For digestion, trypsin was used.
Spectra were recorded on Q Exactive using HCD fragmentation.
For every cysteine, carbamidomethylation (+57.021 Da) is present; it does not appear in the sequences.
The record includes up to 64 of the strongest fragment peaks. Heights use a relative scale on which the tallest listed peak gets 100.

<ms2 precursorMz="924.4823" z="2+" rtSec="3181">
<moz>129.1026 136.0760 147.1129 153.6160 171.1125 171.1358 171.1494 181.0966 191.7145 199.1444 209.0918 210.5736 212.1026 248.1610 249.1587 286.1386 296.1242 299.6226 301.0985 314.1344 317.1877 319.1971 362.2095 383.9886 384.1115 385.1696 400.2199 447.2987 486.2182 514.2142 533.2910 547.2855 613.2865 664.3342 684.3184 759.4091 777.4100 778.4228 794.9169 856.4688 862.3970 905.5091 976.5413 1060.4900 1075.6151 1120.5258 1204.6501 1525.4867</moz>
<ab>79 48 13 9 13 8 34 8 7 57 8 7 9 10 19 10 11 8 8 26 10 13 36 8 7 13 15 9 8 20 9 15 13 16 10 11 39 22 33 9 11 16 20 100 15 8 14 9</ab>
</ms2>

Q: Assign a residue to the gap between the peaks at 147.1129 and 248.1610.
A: The peaks are 101.0481 apart, matching threonine (T) with residue mass 101.0477.

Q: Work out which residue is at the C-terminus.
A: Lysine, K.

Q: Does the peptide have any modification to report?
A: No modification to report.

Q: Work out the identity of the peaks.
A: 147.1129 (y(1)+ +K); 248.1610 (y(2)+ +T); 319.1971 (y(3)+ +A); 533.2910 (y(5)+ +VD); 777.4100 (y(7)+ +PF); 905.5091 (y(8)+ +K); 976.5413 (y(9)+ +A); 1075.6151 (y(10)+ +V); 1204.6501 (y(11)+ +E); 794.9169 (y(15)++); 129.1026 (y(1)-H2O+); 759.4091 (y(7)-H2O+); 286.1386 (internal VDA); 296.1242 (internal PTD-H2O); 314.1344 (internal PTD); 385.1696 (internal PTDA); 514.2142 (internal PTDAE); 613.2865 (internal PTDAEV)

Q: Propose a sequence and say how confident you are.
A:
1. MKPTDAEVAKPFVDATK: 99%